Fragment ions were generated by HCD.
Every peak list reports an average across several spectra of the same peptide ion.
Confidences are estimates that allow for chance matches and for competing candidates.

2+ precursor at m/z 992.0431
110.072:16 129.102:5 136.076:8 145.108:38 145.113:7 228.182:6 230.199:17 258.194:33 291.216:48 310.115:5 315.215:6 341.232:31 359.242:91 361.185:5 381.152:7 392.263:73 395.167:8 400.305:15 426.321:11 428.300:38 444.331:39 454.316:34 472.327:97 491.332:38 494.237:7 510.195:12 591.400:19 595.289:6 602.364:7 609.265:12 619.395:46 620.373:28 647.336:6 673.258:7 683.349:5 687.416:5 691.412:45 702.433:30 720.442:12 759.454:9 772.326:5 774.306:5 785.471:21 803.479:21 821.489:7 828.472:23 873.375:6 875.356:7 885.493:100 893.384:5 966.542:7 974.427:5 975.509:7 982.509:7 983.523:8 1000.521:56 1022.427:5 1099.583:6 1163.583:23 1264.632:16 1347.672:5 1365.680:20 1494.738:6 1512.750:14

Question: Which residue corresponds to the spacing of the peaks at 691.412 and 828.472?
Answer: The match is histidine (H): gap 137.060, residue mass 137.059.

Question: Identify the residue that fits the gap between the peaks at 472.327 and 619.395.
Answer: The gap comes to 147.068. The residue that fits is phenylalanine (F), residue mass 147.068.

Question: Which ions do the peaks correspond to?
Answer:
- 291.216: y1 +K[iTRAQ4plex]
- 392.263: y2 +T
- 491.332: y3 +V
- 620.373: y4 +E
- 691.412: y5 +A
- 828.472: y6 +H
- 885.493: y7 +G
- 258.194: b1 +[iTRAQ4plex]-L
- 359.242: b2 +T
- 472.327: b3 +I
- 619.395: b4 +F
- 720.442: b5 +T
- 821.489: b6 +T
- 602.364: y4-H2O
- 982.509: y8-NH3
- 1347.672: y11-NH3
- 1494.738: y12-NH3
- 341.232: b2-H2O
- 454.316: b3-H2O
- 702.433: b5-H2O
- 803.479: b6-H2O
- 966.542: b7-H2O
- 230.199: a1
- 444.331: a3
- 591.400: a4
- 395.167: int GHAE
- 110.072: imm. H
- 136.076: imm. Y
- 145.108: whole tag
- 983.523: y8-NH3 13C

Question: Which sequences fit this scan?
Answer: [iTRAQ4plex]-LTIFTTYNGHAEVTK[iTRAQ4plex]
Reliability: 0.99

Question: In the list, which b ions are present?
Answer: b1, b2, b3, b4, b5 and b6.

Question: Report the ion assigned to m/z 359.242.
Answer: At m/z 359.242 the ion is b2, which denotes the first 2 residues (LT), charge 1+.

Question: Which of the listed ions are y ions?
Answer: y1, y2, y3, y4, y5, y6 and y7.